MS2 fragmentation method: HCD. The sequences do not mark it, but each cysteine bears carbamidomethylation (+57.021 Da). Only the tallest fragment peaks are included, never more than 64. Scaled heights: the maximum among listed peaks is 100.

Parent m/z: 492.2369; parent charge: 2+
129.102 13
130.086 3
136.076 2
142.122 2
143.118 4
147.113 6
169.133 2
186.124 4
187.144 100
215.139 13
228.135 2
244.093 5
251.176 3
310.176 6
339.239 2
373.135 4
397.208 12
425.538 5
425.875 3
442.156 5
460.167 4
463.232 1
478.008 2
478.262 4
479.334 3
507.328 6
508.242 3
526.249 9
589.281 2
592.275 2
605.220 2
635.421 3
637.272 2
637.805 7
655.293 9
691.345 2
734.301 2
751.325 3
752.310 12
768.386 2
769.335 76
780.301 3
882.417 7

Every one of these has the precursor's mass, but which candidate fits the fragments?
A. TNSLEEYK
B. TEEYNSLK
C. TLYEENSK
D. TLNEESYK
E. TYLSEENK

Answer D: TLNEESYK. Series b and y, matched ions: 4 for A, 2 for B, 4 for C, 8 for D and 2 for E.

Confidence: near certain, 99%
Assignments: 147.11 y1; 310.18 y2; 397.21 y3; 526.25 y4; 655.29 y5; 769.34 y6; 882.42 y7; 215.14 b2; 129.10 y1-H2O; 130.09 y1-NH3; 508.24 y4-H2O; 751.33 y6-H2O; 752.31 y6-NH3; 187.14 a2; 228.14 internal LN; 244.09 internal NE; 373.14 internal NEE; 460.17 internal NEES; 136.08 Imm-Y